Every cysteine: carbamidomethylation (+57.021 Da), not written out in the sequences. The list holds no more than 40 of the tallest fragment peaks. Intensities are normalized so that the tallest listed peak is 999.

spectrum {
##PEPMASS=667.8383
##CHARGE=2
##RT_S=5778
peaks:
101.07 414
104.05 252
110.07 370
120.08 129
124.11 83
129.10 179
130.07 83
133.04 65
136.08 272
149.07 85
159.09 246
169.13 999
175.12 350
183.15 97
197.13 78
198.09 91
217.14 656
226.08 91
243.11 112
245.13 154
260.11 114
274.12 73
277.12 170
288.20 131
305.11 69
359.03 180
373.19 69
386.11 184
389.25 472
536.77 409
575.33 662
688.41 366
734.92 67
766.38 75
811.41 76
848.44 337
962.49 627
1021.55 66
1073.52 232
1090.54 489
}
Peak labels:
y1 +R: 175.12
y2 +L: 288.20
y3 +T: 389.25
y4 +W: 575.33
y5 +L: 688.41
y6 +C: 848.44
y7 +N: 962.49
y8 +Q: 1090.54
b2 +LM: 245.13
b3 +Q: 373.19
y8-NH3: 1073.52
y8-H2O^2+: 536.77
a2: 217.14
int. QN: 243.11
int. MQ: 260.11
imm. Q: 101.07
imm. M: 104.05
imm. C(cam): 133.04
imm. W: 159.09
Interpretation: LMQNCLWTLR
Estimated probability: 0.99
PTMs: only the fixed ones | Elemental formula: C58H95N17O15S2 | Matched intensity: 64% | Bond coverage: 8 of 9 | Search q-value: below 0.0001 | Source protein: Junction plakoglobin a (jupa, A0A8C4IMN9)

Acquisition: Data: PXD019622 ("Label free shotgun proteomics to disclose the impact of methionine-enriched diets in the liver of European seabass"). Species: Dicentrarchus labrax. The proteins underwent trypsin digestion. The instrument was Q Exactive.